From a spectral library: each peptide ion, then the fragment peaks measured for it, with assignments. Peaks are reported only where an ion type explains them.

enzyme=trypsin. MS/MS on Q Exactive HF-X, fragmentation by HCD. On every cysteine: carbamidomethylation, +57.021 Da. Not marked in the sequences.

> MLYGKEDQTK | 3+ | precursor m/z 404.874
102.057 7 imm(E)
104.055 70 imm(M)
129.104 65 y1-H2O
130.088 15 y1-NH3
136.077 75 imm(Y)
147.115 24 y1
186.126 15 GK internal
217.140 100 a2
245.135 12 b2
248.164 8 y2
358.213 6 y3-H2O
359.197 7 y3-NH3
374.699 12 y6²⁺
376.224 8 y3
475.739 7 y8-H2O²⁺
476.233 7 y8-NH3²⁺
484.744 91 y8²⁺
491.255 12 y4
541.289 35 y9²⁺
620.296 29 y5
748.401 10 y6
805.415 57 y7
968.481 7 y8
Match confidence: 0.99

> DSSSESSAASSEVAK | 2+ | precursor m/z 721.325
102.057 8 imm(E)
129.104 23 y1-H2O
130.088 17 y1-NH3
147.115 52 y1
175.074 29 a2
185.058 26 b2-H2O
199.075 13 SE-H2O internal
203.068 25 b2
217.084 18 SE internal
218.153 23 y2
272.092 45 b3-H2O
286.107 21 SSE-H2O internal
290.102 7 b3
304.117 15 SSE internal
317.225 11 y3
359.124 27 b4-H2O
391.154 7 SSSE internal
446.267 26 y4
488.169 16 b5-H2O
506.181 9 b5
533.302 11 y5
611.295 14 y13-H2O²⁺
691.370 53 y7
762.408 47 y8
849.444 57 y9
936.475 100 y10
1065.520 33 y11
1152.555 25 y12
Match confidence: 0.99